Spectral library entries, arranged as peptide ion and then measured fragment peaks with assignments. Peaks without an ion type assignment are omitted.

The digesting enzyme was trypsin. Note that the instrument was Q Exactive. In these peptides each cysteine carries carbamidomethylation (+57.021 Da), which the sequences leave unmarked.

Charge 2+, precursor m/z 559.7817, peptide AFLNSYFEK
102.055 | 7 imm(E); 120.081 | 100 imm(F); 129.103 | 19 y1-H2O; 130.086 | 12 y1-NH3
136.076 | 23 imm(Y); 147.113 | 18 y1; 191.118 | 45 a2; 219.113 | 21 b2
228.133 | 5 internal LN; 258.144 | 5 y2-H2O; 276.156 | 4 y2; 315.167 | 4 internal LNS
423.222 | 7 y3; 586.289 | 5 y4; 673.317 | 5 y5; 787.354 | 16 y6
900.442 | 5 y7; 972.460 | 4 b8
Chance of being right: 0.99

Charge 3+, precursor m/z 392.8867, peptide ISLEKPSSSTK
102.055 | 9 imm(E); 129.102 | 100 y1-H2O; 130.086 | 22 y1-NH3; 147.112 | 23 y1
173.128 | 84 a2; 201.123 | 27 b2; 509.251 | 8 y5; 606.307 | 93 y6
734.400 | 17 y7; 863.445 | 11 y8
Chance of being right: 0.98